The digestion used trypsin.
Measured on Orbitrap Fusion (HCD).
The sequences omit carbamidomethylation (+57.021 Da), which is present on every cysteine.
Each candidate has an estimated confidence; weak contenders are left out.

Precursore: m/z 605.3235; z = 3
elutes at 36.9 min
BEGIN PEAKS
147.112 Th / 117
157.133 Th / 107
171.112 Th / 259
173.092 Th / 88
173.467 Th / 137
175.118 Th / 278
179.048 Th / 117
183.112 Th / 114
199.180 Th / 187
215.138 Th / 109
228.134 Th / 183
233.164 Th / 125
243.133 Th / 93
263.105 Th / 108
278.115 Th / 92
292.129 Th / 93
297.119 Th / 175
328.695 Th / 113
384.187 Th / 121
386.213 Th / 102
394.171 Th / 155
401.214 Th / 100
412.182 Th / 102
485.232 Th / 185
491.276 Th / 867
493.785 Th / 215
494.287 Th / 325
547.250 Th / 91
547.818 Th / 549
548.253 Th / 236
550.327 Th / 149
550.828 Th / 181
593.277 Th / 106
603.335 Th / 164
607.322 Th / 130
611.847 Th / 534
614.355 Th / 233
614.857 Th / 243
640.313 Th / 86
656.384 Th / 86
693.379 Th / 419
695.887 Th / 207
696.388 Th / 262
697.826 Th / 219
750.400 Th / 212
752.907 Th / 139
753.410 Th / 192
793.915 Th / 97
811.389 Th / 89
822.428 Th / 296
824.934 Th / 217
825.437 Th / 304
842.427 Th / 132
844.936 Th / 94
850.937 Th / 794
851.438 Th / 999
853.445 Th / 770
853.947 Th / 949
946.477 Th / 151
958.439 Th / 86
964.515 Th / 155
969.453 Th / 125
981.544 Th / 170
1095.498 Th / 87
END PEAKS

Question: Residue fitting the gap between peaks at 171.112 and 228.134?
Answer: The difference is 57.022, which corresponds to glycine (G), residue mass 57.021.

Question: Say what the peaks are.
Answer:
175.118  y1 +R
401.214  y3 +PE
656.384  y5 +VR
328.695  y5 2+
981.544  y8 +PVE
491.276  y8 2+
547.818  y9 2+ +I
611.847  y10 2+ +Q
693.379  y11 2+ +Y
750.400  y12 2+ +N
793.915  y13 2+ +S
822.428  y14 2+ +G
850.937  y15 2+ +G
171.112  b2 +IG
228.134  b3 +G
384.187  y3-NH3
964.515  y8-NH3
603.335  y10-NH3 2+
842.427  y15-NH3 2+
412.182  b5-NH3
851.438  y15 2+ isotope

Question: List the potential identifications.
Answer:
  IGGSNYQIPVEVRPER	99%

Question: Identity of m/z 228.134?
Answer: Ion: b3. m/z: 228.134. Corresponds to the first 3 residues (IGG), charge 1+.